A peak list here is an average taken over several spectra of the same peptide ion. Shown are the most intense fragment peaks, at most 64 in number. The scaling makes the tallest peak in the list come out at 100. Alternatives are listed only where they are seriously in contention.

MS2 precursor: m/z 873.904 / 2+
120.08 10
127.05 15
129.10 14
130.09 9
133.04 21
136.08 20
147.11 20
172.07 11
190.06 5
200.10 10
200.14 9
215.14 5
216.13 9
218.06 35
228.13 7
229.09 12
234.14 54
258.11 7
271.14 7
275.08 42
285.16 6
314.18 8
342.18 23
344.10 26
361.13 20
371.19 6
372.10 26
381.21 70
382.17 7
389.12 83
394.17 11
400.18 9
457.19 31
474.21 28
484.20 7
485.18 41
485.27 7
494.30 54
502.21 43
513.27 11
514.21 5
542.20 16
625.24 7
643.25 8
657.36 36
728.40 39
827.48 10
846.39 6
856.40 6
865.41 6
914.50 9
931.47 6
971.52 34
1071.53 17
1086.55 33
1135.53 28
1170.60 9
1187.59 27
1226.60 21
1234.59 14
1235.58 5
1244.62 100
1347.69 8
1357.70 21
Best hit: C(+57.02)GGN(+0.98)LGTDGSVAYLFSK, 99%
Modified residues: carbamidomethylation on C1 and deamidation on N4; Theoretical neutral mass: 1745.7931 Da; Cleavages seen: 14 of 16; Protein match: Probable transcriptional regulatory protein YebC (yebC, P0A8A0); Protein positions: 120-136; Organism: Escherichia coli
Peaks accounted for: y(1)+ +K 147.11, y(2)+ +S 234.14, y(3)+ +F 381.21, y(4)+ +L 494.30, y(5)+ +Y 657.36, y(6)+ +A 728.40, y(8)+ +SV 914.50, y(9)+ +G 971.52, y(10)+ +D 1086.55, y(11)+ +T 1187.59, y(12)+ +G 1244.62, y(13)+ +L 1357.70, b(2)+ +C(+57.02)G 218.06, b(3)+ +G 275.08, y(1)-H2O+ 129.10, y(1)-NH3+ 130.09, y(2)-H2O+ 216.13, y(12)-H2O+ 1226.60, b(4)-H2O+ 372.10, b(5)-H2O+ 485.18, b(6)-H2O+ 542.20, b(7)-H2O+ 643.25, a(1)+ 133.04, a(2)+ 190.06, imm. F 120.08, imm. Y 136.08

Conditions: The sample is from Escherichia coli. Fragmentation type: HCD.